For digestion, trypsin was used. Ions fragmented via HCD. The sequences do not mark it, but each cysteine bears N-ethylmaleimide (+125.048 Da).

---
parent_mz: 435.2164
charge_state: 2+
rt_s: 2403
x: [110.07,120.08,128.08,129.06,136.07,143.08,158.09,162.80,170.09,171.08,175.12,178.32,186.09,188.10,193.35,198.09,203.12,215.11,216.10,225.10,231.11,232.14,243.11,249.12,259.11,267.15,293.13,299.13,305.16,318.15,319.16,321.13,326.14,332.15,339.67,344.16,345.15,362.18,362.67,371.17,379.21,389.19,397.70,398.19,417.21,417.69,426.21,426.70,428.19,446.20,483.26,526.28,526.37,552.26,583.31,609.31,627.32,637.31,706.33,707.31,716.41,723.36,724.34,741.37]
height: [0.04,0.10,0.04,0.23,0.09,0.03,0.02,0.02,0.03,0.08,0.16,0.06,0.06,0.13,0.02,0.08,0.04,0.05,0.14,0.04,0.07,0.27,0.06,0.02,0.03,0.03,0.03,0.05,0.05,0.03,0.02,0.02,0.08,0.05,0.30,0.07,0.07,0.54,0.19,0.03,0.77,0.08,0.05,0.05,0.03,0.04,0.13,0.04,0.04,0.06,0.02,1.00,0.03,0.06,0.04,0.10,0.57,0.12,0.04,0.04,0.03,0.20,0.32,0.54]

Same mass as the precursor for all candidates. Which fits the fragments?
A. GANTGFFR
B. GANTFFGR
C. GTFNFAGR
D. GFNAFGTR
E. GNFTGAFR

GANTFFGR, candidate B. Matched b and y ion counts: 7 for A, 9 for B, 2 for C, 1 for D and 1 for E.

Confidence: confident
Marked peaks:
mz,ion
175.12,y1+
232.14,y2+
379.21,y3+
526.28,y4+
627.32,y5+
741.37,y6+
129.06,b2+
243.11,b3+
344.16,b4+
158.09,y1-NH3+
362.18,y3-NH3+
609.31,y5-H2O+
305.16,y5-H2O++
723.36,y6-H2O+
724.34,y6-NH3+
362.67,y6-NH3++
397.70,y7-H2O++
398.19,y7-NH3++
225.10,b3-H2O+
326.14,b4-H2O+
215.11,a3+
426.21,precursor-H2O++
426.70,precursor-NH3++
186.09,int(AN)
188.10,int(NT-CO)
198.09,int(NT-H2O)
216.10,int(NT)
231.11,int(TF-H2O)
249.12,int(TF)
120.08,imm(F)